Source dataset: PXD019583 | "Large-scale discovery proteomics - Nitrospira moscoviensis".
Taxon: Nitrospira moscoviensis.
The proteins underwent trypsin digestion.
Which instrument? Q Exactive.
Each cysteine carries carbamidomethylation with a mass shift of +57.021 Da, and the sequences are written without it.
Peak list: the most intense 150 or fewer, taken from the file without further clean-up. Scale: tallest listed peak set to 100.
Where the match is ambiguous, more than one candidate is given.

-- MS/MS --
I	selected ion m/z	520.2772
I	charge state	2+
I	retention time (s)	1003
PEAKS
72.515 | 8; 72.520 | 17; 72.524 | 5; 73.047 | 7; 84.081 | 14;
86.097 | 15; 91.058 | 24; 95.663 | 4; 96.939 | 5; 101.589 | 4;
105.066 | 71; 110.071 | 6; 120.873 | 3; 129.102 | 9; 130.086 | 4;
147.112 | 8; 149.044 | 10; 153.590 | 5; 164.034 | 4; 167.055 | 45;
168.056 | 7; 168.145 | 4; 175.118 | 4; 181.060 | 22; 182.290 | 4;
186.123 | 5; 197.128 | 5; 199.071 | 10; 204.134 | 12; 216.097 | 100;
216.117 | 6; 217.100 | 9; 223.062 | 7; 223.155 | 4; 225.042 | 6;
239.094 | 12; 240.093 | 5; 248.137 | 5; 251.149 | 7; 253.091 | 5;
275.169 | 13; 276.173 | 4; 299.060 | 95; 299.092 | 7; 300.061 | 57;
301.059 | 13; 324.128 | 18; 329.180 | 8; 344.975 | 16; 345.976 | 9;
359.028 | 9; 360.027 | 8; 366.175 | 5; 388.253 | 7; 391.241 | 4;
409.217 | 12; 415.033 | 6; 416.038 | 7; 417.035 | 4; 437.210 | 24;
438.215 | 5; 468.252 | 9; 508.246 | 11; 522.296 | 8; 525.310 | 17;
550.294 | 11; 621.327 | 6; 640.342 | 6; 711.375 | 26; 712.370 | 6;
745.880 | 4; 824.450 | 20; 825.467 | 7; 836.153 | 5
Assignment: SQIADHLAGK, probability 99%
Chemical formula: C44H74N14O15 | Calculated mass: 1038.5458 Da | Precursor error: -5.7 ppm | Explained intensity: 36% | Bond coverage: 8 of 9 | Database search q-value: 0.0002 | From protein: Viral histone-like protein (hupB, A0A0K2GIF8) | Protein positions: 8-17 | Protein's organism: Nitrospira moscoviensis | Order not fixed by the main ion series: S1-Q2
Identified fragments: imm K-NH3 at 84.081 | imm L/I at 86.097 | imm H at 110.071 | y1-H2O+ at 129.102 | y1-NH3+ at 130.086 | y1+ at 147.112 | y2-H2O+ at 186.123 | b2-NH3+ at 199.071 | y2+ at 204.134 | b2+ at 216.097 | b2+ 13C at 217.100 | y3+ at 275.169 | y3+ 13C at 276.173 | internal ADH at 324.128 | b3+ at 329.180 | internal DHL at 366.175 | y4+ at 388.253 | internal IADH at 437.210 | internal IADH 13C at 438.215 | y9-NH3++ at 468.252 | y5+ at 525.310 | y6+ at 640.342 | y7+ at 711.375 | y8+ at 824.450